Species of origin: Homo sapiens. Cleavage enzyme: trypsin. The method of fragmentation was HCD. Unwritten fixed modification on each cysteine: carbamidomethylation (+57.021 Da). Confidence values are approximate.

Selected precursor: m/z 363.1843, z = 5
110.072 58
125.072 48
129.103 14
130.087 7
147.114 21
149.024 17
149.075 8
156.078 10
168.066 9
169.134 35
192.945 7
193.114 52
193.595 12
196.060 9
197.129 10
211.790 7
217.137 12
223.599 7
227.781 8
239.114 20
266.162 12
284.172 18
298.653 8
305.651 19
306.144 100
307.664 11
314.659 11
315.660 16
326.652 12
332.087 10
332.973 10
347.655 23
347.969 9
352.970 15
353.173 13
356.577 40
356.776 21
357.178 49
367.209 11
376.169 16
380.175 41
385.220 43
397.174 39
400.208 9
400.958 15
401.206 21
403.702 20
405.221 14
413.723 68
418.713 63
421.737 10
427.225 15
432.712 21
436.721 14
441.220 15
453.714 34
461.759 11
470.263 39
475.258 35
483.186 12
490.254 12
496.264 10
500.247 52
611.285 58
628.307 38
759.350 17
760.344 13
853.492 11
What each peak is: {"147.114": "y_1", "284.172": "y_2", "385.220": "y_3", "193.114": "y_3++", "500.247": "y_4", "628.307": "y_5", "314.659": "y_5++", "759.350": "y_6", "380.175": "y_6++", "436.721": "y_7++", "129.103": "y_1-H2O", "130.087": "y_1-NH3", "266.162": "y_2-H2O", "367.209": "y_3-H2O", "611.285": "y_5-NH3", "305.651": "y_5-H2O++", "306.144": "y_5-NH3++", "110.072": "Imm-H"}
Putative peptide: NPVHNGHALLMQDTHK
How sure: fairly high, 90%
Could also be: n/a
Mods: none; Theoretical neutral mass: 1810.8897 Da; Explained intensity: 38%; From protein: Bifunctional 3'-phosphoadenosine 5'-phosphosulfate synthase 1 (PAPSS1, O43252); Position in protein: 422-437